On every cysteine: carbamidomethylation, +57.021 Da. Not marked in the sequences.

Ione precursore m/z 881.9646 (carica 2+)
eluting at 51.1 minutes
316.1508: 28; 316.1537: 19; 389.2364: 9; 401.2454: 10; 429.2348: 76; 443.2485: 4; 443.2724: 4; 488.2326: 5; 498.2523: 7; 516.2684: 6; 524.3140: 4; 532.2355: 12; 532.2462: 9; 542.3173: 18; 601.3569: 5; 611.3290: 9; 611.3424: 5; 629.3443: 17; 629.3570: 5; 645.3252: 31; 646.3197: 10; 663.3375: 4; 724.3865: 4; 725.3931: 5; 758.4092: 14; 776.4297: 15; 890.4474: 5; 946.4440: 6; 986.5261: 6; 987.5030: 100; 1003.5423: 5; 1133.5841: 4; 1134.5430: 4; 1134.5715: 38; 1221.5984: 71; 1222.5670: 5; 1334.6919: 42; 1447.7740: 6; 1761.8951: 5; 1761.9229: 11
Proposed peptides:
1. SEVIISFPN[+0.9840]SEGILEK, 80%
Precursor neutral mass: 1761.915 Da
Annotated peaks:
316.1508: 28 [b3]; 316.1537: 19 [n/a]; 389.2364: 9 [y3]; 401.2454: 10 [n/a]; 429.2348: 76 [b4]; 443.2485: 4 [n/a]; 443.2724: 4 [n/a]; 488.2326: 5 [n/a]; 498.2523: 7 [n/a]; 516.2684: 6 [n/a]; 524.3140: 4 [b5-H2O]; 532.2355: 12 [n/a]; 532.2462: 9 [n/a]; 542.3173: 18 [b5]; 601.3569: 5 [a6]; 611.3290: 9 [n/a]; 611.3424: 5 [b6-H2O]; 629.3443: 17 [b6]; 629.3570: 5 [n/a]; 645.3252: 31 [n/a]; 646.3197: 10 [n/a]; 663.3375: 4 [n/a]; 724.3865: 4 [y13^2]; 725.3931: 5 [n/a]; 758.4092: 14 [b7-H2O]; 776.4297: 15 [b7]; 890.4474: 5 [y8]; 946.4440: 6 [n/a]; 986.5261: 6 [n/a]; 987.5030: 100 [y9]; 1003.5423: 5 [n/a]; 1133.5841: 4 [n/a]; 1134.5430: 4 [n/a]; 1134.5715: 38 [y10]; 1221.5984: 71 [y11]; 1222.5670: 5 [n/a]; 1334.6919: 42 [y12]; 1447.7740: 6 [y13]; 1761.8951: 5 [n/a]; 1761.9229: 11 [n/a]

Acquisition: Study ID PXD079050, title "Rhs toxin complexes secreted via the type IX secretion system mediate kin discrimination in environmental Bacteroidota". The sample was obtained from Chryseobacterium nematophagum. Conditions of this sample: material: culture supernatant (secreted proteins); genotype: wild type; time: overnight culture; extract: TCA precipitation. Digestion: trypsin. The spectra were recorded on timsTOF HT.